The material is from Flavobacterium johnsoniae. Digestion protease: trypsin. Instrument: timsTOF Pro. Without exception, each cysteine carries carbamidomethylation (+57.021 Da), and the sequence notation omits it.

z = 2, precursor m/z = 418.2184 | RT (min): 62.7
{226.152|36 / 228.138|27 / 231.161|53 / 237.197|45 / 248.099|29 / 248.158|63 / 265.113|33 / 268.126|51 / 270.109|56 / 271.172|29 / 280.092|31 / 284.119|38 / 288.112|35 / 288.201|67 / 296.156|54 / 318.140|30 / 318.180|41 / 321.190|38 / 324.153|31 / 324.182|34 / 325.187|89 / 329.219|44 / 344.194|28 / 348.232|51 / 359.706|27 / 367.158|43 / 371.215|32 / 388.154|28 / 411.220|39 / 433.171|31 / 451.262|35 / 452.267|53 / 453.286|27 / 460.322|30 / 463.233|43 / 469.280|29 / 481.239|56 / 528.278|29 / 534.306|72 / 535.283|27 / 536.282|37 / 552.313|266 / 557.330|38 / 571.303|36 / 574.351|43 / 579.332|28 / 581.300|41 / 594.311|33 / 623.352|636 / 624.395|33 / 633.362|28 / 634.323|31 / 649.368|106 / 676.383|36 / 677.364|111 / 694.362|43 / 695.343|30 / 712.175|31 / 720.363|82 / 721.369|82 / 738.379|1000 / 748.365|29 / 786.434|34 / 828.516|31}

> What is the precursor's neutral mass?
It comes to 834.422 Da, via (m/z − 1.00728) × 2.

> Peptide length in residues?
Residues: 7.

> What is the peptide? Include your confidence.
* PDATYLR 99%

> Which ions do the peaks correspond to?
271.172 -> y2-NH3; 284.119 -> b3; 288.201 -> y2; 367.158 -> b4-H2O; 451.262 -> y3; 534.306 -> y4-H2O; 535.283 -> y4-NH3; 552.313 -> y4; 623.352 -> y5; 720.363 -> y6-H2O; 738.379 -> y6

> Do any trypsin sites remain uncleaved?
The peptide contains none.

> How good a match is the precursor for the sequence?
The calculated m/z equals 418.2191; accordingly, the error equals -1.6 ppm.